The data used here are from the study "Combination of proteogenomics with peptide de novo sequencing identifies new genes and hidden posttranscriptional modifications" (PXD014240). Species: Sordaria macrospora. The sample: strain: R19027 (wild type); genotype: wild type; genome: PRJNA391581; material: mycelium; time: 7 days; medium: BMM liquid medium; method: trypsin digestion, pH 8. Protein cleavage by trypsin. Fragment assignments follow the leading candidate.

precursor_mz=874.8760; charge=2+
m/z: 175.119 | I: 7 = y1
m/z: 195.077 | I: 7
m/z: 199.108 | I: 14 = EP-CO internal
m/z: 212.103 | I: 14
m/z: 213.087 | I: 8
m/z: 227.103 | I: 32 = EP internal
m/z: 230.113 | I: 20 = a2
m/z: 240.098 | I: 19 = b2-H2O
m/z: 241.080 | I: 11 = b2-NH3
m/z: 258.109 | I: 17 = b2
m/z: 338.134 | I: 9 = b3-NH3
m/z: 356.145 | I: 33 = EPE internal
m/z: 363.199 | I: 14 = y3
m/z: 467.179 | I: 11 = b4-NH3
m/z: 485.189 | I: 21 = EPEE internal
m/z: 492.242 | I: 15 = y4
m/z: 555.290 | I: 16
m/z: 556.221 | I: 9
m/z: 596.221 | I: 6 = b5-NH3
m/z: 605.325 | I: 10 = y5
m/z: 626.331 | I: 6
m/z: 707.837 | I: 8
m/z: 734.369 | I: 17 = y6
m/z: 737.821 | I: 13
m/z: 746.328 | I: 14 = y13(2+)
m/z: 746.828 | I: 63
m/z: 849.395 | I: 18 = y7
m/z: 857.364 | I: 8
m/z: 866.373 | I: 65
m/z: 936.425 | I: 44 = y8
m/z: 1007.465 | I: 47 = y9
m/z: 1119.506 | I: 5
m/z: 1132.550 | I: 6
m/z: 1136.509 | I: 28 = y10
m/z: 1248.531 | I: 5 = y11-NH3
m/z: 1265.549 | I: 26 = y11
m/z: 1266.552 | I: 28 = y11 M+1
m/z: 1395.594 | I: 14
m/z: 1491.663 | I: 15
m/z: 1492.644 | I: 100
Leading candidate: QEPEEEASDEIESTR - near certain, 99%
Modifications: none; Elemental formula: C69H109N19O34; Organism: Sordaria macrospora; Measured neutral mass: 1747.737 Da